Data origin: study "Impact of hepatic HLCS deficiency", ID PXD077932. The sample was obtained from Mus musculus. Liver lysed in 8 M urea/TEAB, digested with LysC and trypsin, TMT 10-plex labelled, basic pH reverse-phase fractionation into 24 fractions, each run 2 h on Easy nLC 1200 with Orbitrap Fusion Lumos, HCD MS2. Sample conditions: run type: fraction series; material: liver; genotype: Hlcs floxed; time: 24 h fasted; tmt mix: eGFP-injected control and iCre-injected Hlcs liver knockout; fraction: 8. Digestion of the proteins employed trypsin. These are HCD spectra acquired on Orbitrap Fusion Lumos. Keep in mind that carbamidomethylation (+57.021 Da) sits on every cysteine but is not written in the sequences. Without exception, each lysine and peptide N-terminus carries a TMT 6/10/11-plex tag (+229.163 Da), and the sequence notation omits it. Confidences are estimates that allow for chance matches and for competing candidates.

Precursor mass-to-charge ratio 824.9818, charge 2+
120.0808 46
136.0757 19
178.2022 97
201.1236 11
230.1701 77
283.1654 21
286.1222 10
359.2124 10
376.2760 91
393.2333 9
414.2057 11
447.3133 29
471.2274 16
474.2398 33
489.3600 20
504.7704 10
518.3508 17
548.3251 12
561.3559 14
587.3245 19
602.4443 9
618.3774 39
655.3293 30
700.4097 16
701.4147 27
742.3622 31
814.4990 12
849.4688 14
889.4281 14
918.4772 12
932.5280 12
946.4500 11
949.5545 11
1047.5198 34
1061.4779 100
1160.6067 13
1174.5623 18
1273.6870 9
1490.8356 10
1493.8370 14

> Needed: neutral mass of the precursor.
1647.949 Da, the result of (m/z minus 1.00728) times 2.

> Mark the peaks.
{"y1": 376.2760, "tag ion": 230.1701, "b6": 1047.5198, "b2": 474.2398, "y2": 489.3600, "b3": 587.3245, "b4": 700.4097, "b7": 1160.6067, "y5-NH3": 932.5280, "b5": 918.4772, "y5": 949.5545, "b1": 359.2124, "y3": 602.4443, "b8": 1273.6870}

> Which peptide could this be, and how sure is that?
EDLIW(diox)EILK (good)

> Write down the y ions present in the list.
y1, y2, y3 and y5.

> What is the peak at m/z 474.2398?
At m/z 474.2398 the ion is b2, which denotes the first 2 residues (ED), charge 1+.